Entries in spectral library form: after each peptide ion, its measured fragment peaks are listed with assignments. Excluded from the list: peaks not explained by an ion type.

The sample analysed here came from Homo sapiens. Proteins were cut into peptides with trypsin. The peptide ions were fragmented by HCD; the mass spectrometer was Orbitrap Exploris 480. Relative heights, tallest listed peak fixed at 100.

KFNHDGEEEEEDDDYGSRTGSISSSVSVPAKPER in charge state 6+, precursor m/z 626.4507
{120.081, 6} imm(F)
{136.076, 56} imm(Y)
{141.103, 5} int PA-CO
{147.077, 6} int SS-CO
{159.113, 16} int SV-CO
{169.098, 5} int PA
{175.071, 6} int SS
{175.120, 10} y1
{187.108, 8} int SV
{231.062, 5} int DD
{241.082, 7} int EE-H2O
{256.130, 8} int SSV-H2O
{259.093, 6} int EE
{274.140, 5} int SSV
{349.203, 48} y6++
{398.738, 6} y7++
{401.215, 14} y3
{442.254, 13} y8++
{479.206, 12} b8++
{491.788, 10} y9++
{527.271, 6} b4
{535.304, 14} y10++
{543.728, 17} b9++
{578.819, 14} y11++
{599.240, 5} b10-H2O++
{600.347, 7} y5
{608.246, 20} b10++
{622.335, 12} y12++
{634.672, 17} y19+++
{642.302, 6} b5
{672.770, 14} b11++
{697.399, 100} y6
{730.280, 11} b12++
{787.801, 7} b13++
{796.476, 6} y7
{828.360, 7} b7
{836.301, 4} b14-H2O++
{836.807, 6} b14-NH3++
{845.309, 19} b14++
{883.501, 25} y8
{957.404, 8} b8
{1086.447, 8} b9
{1190.462, 5} b21-H2O++
{1199.482, 6} b21++
{1215.494, 5} b10
Posterior probability: 0.99

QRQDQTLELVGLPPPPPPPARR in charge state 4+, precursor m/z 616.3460
{129.102, 45} int VG-CO
{157.096, 13} int VG
{175.119, 38} y1
{195.113, 19} int PP
{215.139, 17} int TL
{243.134, 15} int LE
{328.863, 14} y9+++
{347.211, 22} y6++
{361.215, 24} y10+++
{395.738, 41} y7++
{444.264, 73} y8++
{491.239, 11} b8-H2O++
{491.735, 12} b8-NH3++
{492.790, 45} y9++
{500.246, 33} b8++
{541.316, 100} y10++
{556.789, 12} b9++
{626.372, 34} y12++
{675.903, 19} y13++
{676.402, 20} y13++ iso1
{693.416, 14} y6
{732.447, 12} y14++
{757.353, 20} b6
{788.453, 32} y15-NH3++
{790.472, 14} y7
{887.522, 24} y8
{984.579, 15} y9
{999.486, 41} b8
{1016.562, 23} y19-H2O++
{1112.572, 18} b9
{1268.654, 12} b11
Posterior probability: 0.99